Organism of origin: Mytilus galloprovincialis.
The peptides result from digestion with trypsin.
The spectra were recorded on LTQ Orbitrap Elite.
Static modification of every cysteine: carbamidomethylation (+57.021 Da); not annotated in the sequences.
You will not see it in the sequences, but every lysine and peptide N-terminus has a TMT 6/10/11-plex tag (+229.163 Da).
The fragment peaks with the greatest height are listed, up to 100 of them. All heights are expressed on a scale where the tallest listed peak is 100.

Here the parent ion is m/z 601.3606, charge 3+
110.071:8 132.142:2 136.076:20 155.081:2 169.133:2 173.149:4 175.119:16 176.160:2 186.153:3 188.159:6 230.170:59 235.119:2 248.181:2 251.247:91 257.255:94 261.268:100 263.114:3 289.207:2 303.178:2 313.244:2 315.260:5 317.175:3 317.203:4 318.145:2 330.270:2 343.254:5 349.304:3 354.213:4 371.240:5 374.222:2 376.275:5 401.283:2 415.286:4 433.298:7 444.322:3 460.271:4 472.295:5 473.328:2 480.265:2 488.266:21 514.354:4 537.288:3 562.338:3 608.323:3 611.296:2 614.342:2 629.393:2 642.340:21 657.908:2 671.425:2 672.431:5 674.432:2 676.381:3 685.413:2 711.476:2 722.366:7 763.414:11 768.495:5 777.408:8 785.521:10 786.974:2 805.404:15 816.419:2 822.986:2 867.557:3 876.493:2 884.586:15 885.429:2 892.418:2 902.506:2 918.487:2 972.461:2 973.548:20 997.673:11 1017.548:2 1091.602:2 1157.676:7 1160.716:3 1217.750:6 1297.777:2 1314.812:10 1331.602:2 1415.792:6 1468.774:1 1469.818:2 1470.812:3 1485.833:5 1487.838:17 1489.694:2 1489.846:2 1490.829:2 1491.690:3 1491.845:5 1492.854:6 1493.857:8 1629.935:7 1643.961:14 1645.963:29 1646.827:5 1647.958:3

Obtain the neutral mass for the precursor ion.
1801.060 Da, the result of (m/z minus 1.00728) times 3.

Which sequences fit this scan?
{"SGNPGYIVGKPVR": "99%"}

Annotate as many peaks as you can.
136.076 = immonium Y, 175.119 = y1+, 230.170 = whole tag, 289.207 = a1+, 317.203 = b1+, 318.145 = internal-PGY, 354.213 = y3-NH3+, 371.240 = y3+, 374.222 = b2+, 460.271 = a3+, 488.266 = b3+, 514.354 = internal-VGK, 614.342 = a5+, 642.340 = b5+, 657.908 = y10++, 711.476 = y4-NH3+, 768.495 = y5-NH3+, 777.408 = a6+, 785.521 = y5+, 805.404 = b6+, 867.557 = y6-NH3+, 884.586 = y6+, 918.487 = b7+, 997.673 = y7+, 1017.548 = b8+, 1217.750 = y9+, 1297.777 = y10-NH3+, 1314.812 = y10+
Looks chimeric with: SYGANYSWNKR, charge 3, m/z 601.99; its peaks: 480.265 = b2+, 537.288 = b3+, 608.323 = b4+, 722.366 = b5+, 885.429 = b6+, 972.461 = b7+